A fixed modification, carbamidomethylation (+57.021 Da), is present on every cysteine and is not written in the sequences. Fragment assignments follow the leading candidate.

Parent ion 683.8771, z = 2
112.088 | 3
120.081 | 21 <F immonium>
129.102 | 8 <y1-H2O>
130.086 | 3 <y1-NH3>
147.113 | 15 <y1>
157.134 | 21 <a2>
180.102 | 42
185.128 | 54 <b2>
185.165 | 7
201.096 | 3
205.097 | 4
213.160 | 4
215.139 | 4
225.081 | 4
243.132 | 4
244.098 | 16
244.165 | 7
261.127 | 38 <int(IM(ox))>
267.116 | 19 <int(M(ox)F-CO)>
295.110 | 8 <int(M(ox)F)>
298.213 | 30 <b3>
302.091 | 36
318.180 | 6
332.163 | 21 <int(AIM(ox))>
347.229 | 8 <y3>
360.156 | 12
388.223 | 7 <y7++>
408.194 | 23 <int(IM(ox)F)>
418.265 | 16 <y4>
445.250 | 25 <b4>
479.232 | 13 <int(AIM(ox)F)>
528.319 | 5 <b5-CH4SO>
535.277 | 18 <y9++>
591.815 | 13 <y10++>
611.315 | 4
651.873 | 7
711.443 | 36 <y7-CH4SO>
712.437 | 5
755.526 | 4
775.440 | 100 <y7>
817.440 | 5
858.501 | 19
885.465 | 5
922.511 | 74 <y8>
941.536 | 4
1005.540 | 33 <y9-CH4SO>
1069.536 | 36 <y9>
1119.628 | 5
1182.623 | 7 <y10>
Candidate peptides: {"LAIM(ox)FPM(ox)IATVK": "99%"}
PTMs: oxidation on M4 and oxidation on M7 | Molecular formula: C63H107N13O16S2 | Calculated mass: 1365.7400 Da | Share of listed intensity explained: 76% | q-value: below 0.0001 | Measured neutral mass: 1365.740 Da

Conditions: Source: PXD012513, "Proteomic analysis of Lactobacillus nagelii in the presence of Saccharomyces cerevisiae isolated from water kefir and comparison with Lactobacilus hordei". Cultures TCA-precipitated, acetone washed, urea lysis with glass-bead disruption, DTT reduction, chloroacetamide alkylation, trypsin digestion, C18 desalting; nanoLC C18 120 min gradient on Q Exactive HF, data-dependent HCD, label-free. Sample conditions: organism: Liquorilactobacillus hordei; strain: TMW 1.1822; material: whole culture cells; treatment: none (single culture); time: 10 hour; medium: water kefir medium. Digested with trypsin. The measurements used Q Exactive HF as the mass spectrometer and HCD for fragmentation.